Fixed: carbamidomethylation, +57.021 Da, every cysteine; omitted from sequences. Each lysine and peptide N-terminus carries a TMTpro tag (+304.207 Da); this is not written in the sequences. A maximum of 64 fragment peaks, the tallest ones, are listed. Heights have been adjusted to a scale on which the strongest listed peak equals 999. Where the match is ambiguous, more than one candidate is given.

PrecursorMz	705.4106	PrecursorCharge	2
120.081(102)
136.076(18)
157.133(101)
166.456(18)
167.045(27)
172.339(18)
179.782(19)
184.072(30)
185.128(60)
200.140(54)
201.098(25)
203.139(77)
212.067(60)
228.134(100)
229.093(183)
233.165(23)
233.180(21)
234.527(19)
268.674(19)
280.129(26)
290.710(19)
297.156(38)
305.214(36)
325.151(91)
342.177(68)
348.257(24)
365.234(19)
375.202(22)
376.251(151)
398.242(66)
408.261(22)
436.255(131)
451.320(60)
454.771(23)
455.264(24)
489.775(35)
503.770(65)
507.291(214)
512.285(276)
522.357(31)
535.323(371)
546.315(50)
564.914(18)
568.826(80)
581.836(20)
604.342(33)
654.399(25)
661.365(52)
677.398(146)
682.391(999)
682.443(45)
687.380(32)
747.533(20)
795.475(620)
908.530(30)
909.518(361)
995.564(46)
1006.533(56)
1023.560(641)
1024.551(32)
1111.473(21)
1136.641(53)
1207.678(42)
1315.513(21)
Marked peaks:
mz,ion
203.139,y2
436.255,b1
535.323,b2
682.391,b3
795.475,b4
909.518,b5
1023.560,b6
1136.641,b7
1207.678,b8
185.128,y2-H2O
1006.533,b6-NH3
408.261,a1
654.399,a3
995.564,a6
200.140,internal-IN-CO
201.098,internal-NN-CO
228.134,internal-IN
229.093,internal-NN
342.177,internal-INN
375.202,internal-FIN
455.264,internal-INNI
120.081,F immonium
305.214,cleaved tag
Best hit: MVFINNIALA (prob. 99%)
PTMs: only the fixed ones
Formula: C59[13C]7H109N13[15N]2O16S
Precursor error: -0.5 ppm
Cleavages seen: 8 of 9
Protein: Leucine-rich PPR motif-containing protein, mitochondrial (Lrpprc, Q6PB66)
Residues: 1175-1184
Protein's organism: Mus musculus
Peptide ends: one end was not made by the enzyme

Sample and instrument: Sampled organism(s): Mus musculus. Sample conditions: extract: streptavidin-enriched biotinylated proteins; fraction: fraction 10. Digest: trypsin. Fragmentation was done with HCD.